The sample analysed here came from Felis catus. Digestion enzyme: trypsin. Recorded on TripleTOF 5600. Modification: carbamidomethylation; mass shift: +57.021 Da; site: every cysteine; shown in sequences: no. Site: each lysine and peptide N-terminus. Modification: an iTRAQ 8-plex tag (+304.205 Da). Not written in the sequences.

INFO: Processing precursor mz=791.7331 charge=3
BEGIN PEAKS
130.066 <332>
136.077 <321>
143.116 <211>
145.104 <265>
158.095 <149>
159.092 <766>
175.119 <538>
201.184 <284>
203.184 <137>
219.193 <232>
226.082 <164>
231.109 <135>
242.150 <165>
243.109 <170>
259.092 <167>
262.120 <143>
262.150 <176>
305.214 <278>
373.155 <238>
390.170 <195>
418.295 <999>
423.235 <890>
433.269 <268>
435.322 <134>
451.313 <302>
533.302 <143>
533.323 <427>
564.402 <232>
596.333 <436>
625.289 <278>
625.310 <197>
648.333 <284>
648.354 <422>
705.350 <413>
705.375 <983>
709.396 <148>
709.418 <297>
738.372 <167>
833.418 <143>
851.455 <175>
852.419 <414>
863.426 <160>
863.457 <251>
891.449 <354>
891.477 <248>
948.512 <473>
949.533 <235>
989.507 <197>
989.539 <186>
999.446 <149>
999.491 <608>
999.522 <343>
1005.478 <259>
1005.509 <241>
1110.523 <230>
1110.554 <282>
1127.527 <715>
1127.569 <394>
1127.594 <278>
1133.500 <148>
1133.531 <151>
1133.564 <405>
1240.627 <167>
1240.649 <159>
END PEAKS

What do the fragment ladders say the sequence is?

Neutral precursor mass: 2372.177 Da, from m/z 791.7331 at charge 3+.

From a start of water plus a proton (19.018), the y ions read from the C-terminal end:
y1 175.119: +156.101 = R
y3 423.235: +248.116 = a gap, perhaps F + T
y5 625.289: +202.054 = a gap, perhaps D + S
y6 738.372: +113.083 = L/I
y7 852.419: +114.047 = N
y8 999.491: +147.072 = F
y9 1127.569: +128.078 = Q
MH+ - last y ion: 1245.62 = unidentified residues

Take a proton (1.007) as the start and read the b series from the N-terminus:
b1 418.295: +417.288 = L/I with the terminal +304.21
b2 533.323: +115.028 = D
b3 648.354: +115.031 = D
b4 705.375: +57.021 = G
b5 891.449: +186.074 = W
b6 1005.509: +114.060 = N
b7 1133.564: +128.055 = Q

Between the cleavages of b 1133.564 and y 1127.569, by the precursor mass: 113.06 = L/I

Together the steps give LDDGWNQLQFNL(202.054 Da)(248.116 Da)R, with each open stretch written as its mass. L stands for leucine or isoleucine, which have the same mass.

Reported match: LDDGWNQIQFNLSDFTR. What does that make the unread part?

202.054 = SD (calculated 202.059)
248.116 = FT (calculated 248.116)
Its calculated mass is 2372.170 Da, and the precursor gives 2372.177.

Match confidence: firm
Ion assignments:
y1-NH3 158.095
imm(W) 159.092
y1 175.119
internal-QI 242.150
internal-NQ 243.109
internal-FN 262.120
whole tag 305.214
b1 418.295
y3 423.235
b2 533.323
y5 625.289
b3 648.354
b4 705.375
y6 738.372
y7 852.419
y14++ 863.426
a5 863.457
b5 891.449
y8 999.491
b6 1005.509
y9-NH3 1110.523
y9 1127.569
b7 1133.564
y10 1240.627